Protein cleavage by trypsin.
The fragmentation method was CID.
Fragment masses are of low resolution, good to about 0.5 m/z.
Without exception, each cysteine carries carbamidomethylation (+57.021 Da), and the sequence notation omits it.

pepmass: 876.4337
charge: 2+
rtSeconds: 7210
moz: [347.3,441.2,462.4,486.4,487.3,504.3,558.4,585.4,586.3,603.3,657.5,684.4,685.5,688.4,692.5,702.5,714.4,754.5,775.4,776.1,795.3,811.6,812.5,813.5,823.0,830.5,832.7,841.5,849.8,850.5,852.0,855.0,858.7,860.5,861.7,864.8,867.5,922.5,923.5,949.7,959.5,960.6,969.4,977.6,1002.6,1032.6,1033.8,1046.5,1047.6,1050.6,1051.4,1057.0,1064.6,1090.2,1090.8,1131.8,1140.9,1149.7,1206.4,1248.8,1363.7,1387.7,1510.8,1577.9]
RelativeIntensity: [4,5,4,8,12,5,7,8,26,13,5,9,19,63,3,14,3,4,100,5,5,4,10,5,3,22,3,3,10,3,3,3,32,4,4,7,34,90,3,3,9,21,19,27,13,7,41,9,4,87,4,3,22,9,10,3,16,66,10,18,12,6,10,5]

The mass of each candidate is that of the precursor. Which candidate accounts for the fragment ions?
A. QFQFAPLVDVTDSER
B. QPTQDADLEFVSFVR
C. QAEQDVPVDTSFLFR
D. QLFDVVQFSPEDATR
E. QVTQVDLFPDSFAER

D
The matched b and y ions number 5 for A, 3 for B, 3 for C, 18 for D and 2 for E.

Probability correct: 99%
Ion assignments:
347.3 → y3
462.4 → y4
486.4 → b4-H2O
487.3 → b4-NH3
504.3 → b4
585.4 → b5-H2O
586.3 → b5-NH3
603.3 → b5
684.4 → b6-H2O
685.5 → b6-NH3
688.4 → y6
702.5 → b6
775.4 → y7
812.5 → b7-H2O or y14++
830.5 → b7
867.5 → p-H2O++
922.5 → y8
923.5 → y8 iso1
959.5 → b8-H2O
960.6 → b8-NH3
977.6 → b8
1032.6 → y9-H2O
1046.5 → b9-H2O
1050.6 → y9
1051.4 → y9 iso1
1064.6 → b9
1149.7 → y10
1248.8 → y11
1363.7 → y12
1387.7 → b12-H2O
1510.8 → y13
1577.9 → b14